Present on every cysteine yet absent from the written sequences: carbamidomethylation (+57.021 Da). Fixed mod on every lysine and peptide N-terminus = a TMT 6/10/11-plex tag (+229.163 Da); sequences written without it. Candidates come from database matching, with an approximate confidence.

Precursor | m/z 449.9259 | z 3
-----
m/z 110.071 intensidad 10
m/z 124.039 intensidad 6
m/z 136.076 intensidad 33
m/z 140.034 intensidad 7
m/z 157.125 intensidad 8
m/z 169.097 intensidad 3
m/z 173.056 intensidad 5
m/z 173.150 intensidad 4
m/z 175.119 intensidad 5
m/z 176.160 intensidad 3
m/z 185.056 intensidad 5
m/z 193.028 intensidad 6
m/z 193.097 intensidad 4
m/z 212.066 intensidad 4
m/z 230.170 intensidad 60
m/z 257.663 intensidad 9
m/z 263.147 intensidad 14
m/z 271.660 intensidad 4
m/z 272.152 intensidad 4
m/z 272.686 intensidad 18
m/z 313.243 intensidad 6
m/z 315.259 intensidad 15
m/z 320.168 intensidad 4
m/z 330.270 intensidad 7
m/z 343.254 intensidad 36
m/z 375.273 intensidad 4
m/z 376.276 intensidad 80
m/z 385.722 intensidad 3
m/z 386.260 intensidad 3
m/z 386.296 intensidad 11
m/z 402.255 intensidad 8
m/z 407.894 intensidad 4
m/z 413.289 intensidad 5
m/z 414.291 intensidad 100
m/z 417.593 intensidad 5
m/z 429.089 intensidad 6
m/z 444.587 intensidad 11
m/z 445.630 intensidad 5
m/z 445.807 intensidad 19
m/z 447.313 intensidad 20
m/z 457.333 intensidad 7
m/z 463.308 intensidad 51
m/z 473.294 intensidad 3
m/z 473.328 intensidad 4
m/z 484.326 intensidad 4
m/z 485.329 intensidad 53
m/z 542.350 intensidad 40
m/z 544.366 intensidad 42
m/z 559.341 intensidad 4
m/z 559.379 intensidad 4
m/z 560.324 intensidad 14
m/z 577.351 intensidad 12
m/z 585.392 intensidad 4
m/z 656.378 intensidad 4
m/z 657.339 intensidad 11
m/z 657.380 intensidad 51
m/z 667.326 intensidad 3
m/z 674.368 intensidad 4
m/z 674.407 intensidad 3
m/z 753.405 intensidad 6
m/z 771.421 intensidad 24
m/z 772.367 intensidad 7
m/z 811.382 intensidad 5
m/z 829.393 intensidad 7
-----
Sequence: LAAGDNNSK
ID confidence: 99%
Modified residues: only the fixed ones
Chemical formula: C51[13C]8H100N14[15N]2O19
Calculated monoisotopic mass: 1346.7560 Da
Backbone bonds with an ion: 8 of 8
Measured neutral mass: 1346.756 Da
Order not fixed by the main ion series: none
Marked peaks:
b2: 414.291
y1: 376.276
tag ion: 230.170
b3: 485.329
b5: 657.380
y2: 463.308
b4: 542.350
b1: 343.254
b6: 771.421
a1: 315.259
y3-NH3: 560.324
y3: 577.351
a2: 386.296
a3: 457.333
b6-H2O: 753.405
int(GD): 173.056
y4-NH3: 674.368
y3-H2O: 559.341

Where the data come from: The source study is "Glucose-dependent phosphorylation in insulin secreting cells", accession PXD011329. The material is from Rattus norvegicus. Recorded for this sample: strain: INS-1E; material: cell lysate; medium: Krebs-Ringer bicarbonate HEPES buffer; extract: TiO2 phosphopeptide-enriched; multiplexed conditions: high glucose 16.7 mM and low glucose 2.5 mM at 5, 30 and 60 min. Proteolysis was carried out with trypsin. The measurements were made on LTQ Orbitrap Elite.